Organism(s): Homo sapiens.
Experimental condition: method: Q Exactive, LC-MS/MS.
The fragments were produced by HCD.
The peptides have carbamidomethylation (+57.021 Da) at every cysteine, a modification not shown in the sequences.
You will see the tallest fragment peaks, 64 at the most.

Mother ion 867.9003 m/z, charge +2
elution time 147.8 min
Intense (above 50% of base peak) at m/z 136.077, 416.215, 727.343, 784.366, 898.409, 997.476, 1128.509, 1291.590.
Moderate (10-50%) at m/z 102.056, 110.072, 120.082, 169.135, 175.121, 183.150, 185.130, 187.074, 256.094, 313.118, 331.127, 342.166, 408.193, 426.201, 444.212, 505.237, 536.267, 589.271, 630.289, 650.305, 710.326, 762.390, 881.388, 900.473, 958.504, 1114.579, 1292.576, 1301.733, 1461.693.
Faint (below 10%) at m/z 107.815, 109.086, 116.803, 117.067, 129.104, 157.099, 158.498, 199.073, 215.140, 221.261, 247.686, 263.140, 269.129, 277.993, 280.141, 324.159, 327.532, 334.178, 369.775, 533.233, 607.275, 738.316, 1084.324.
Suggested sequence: GSEGLYMVNGPPHFTE
ID confidence: 99%
PTMs: none; Chemical formula: C77H111N19O25S; Source protein: Eukaryotic translation initiation factor 2A (EIF2A, Q9BY44); Position in protein: 12-27; Neutral mass: 1733.786 Da; Order taken from the database: G1-E3, H13-E16
Fragment annotation: [(533.233, "y4"), (630.289, "y5"), (727.343, "y6"), (784.366, "y7"), (898.409, "y8"), (997.476, "y9"), (1128.509, "y10"), (1291.590, "y11"), (1461.693, "y13"), (331.127, "b4"), (444.212, "b5"), (607.275, "b6"), (738.316, "b7"), (881.388, "y8-NH3"), (256.094, "b3-H2O"), (313.118, "b4-H2O"), (426.201, "b5-H2O"), (589.271, "b6-H2O"), (117.067, "a2"), (416.215, "a5"), (710.326, "a7"), (187.074, "internal-EG"), (334.178, "internal-GLY"), (408.193, "internal-LYM"), (102.056, "imm E"), (110.072, "imm H"), (120.082, "imm F"), (136.077, "imm Y")]